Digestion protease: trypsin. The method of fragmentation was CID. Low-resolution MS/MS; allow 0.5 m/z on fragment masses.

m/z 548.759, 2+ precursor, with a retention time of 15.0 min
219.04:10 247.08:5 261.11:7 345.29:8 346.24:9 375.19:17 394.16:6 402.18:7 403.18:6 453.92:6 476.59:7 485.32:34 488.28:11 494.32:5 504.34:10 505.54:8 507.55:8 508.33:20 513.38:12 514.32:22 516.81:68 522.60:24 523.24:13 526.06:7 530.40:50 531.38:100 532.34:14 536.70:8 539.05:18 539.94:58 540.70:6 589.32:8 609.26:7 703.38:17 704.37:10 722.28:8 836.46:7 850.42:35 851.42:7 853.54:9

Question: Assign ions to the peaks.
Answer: 219.04 -> a2, 247.08 -> b2, 261.11 -> y2, 375.19 -> y3, 394.16 -> b3, 488.28 -> y4, 508.33 -> b4, 539.94 -> precursor-H2O^2+, 589.32 -> y5, 609.26 -> b5, 703.38 -> y6, 704.37 -> y6 13C, 722.28 -> b6, 836.46 -> b7, 850.42 -> y7, 851.42 -> y7 13C

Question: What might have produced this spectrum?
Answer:
1. M[Oxidation]VM[Oxidation]NTLNNK (99%)

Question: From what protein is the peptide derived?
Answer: Formate--tetrahydrofolate ligase (fhs, A0A1M5PPP1, Butyrivibrio fibrisolvens), residues 422 to 430.